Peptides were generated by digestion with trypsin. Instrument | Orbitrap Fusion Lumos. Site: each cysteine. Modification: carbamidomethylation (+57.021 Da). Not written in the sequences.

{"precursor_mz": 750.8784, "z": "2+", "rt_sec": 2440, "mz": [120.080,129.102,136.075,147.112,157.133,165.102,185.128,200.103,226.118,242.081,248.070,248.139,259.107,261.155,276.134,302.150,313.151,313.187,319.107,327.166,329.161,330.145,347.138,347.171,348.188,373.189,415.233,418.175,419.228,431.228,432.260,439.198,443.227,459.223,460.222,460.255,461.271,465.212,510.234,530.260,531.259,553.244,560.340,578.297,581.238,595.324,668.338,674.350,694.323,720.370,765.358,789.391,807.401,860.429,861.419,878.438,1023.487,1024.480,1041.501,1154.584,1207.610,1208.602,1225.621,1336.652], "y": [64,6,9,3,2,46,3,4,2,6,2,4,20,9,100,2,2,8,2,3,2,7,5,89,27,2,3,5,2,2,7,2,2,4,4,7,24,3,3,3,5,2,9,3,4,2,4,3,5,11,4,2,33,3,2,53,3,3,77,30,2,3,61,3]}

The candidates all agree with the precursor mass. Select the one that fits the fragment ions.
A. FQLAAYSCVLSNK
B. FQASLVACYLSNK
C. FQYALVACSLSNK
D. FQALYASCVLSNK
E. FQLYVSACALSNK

Candidate D, FQALYASCVLSNK.

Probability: 99%
Peak assignments:
120.080 → imm. F
129.102 → y1-H2O
136.075 → imm. Y
147.112 → y1
157.133 → internal-AL-CO
185.128 → internal-AL
200.103 → internal-QA
248.070 → internal-SC
248.139 → a2
259.107 → b2-NH3
261.155 → y2
276.134 → b2
313.187 → internal-QAL
319.107 → internal-ASC
329.161 → b3-H2O
330.145 → b3-NH3
347.138 → internal-SCV
347.171 → b3
348.188 → y3
373.189 → internal-CVL
418.175 → internal-ASCV
419.228 → internal-ALYA
432.260 → a4
443.227 → b4-NH3
460.222 → internal-SCVL
460.255 → b4
461.271 → y4
560.340 → y5
668.338 → y12-H2O++
720.370 → y6
789.391 → y7-H2O
807.401 → y7
860.429 → y8-H2O
861.419 → y8-NH3
878.438 → y8
1023.487 → y9-H2O
1024.480 → y9-NH3
1041.501 → y9
1154.584 → y10
1207.610 → y11-H2O
1208.602 → y11-NH3
1225.621 → y11